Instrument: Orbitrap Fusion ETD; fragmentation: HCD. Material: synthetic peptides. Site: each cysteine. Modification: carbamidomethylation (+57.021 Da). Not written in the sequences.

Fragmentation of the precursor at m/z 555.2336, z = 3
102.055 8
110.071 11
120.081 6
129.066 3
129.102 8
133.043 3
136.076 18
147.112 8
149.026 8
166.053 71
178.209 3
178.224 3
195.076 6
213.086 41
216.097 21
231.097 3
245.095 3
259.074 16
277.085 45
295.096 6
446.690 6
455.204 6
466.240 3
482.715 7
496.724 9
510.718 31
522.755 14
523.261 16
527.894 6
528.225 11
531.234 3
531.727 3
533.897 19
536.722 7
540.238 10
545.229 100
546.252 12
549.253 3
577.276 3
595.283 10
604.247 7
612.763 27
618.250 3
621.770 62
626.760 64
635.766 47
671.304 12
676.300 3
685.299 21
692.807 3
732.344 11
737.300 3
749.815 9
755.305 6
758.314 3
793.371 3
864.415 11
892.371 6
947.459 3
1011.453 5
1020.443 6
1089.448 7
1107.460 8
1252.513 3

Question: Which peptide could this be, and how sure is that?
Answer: TNIHEHCQSYVEM[Oxidation] (confidence 0.99)

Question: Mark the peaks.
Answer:
| m/z | ion |
|---|---|
| 102.06 | E immonium |
| 110.07 | H immonium |
| 133.04 | C(cam) immonium |
| 136.08 | Y immonium |
| 166.05 | y1 |
| 216.10 | b2 |
| 231.10 | y2-CH4SO |
| 277.09 | y2-H2O |
| 295.10 | y2 |
| 446.69 | b7^2+ |
| 466.24 | b4 |
| 510.72 | b8^2+ |
| 533.90 | precursor-CH4SO^3+ |
| 545.23 | b9-H2O^2+ |
| 577.28 | b5-H2O |
| 595.28 | b5 |
| 626.76 | b10-H2O^2+ |
| 635.77 | b10^2+ |
| 676.30 | b11-H2O^2+ |
| 685.30 | b11^2+ |
| 732.34 | b6 |
| 749.82 | b12^2+ |
| 892.37 | b7 |
| 1089.45 | b9-H2O |
| 1107.46 | b9 |
| 1252.51 | b10-H2O |

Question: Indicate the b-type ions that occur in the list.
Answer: b2, b4, b5, b6, b7, b8, b9, b10, b11 and b12.

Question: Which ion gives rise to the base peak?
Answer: The m/z 545.229 peak is b9-H2O^2+, meaning the first 9 residues (TNIHEHCQS), charge 2+ after loss of water.

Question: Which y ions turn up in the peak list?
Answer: y1 and y2.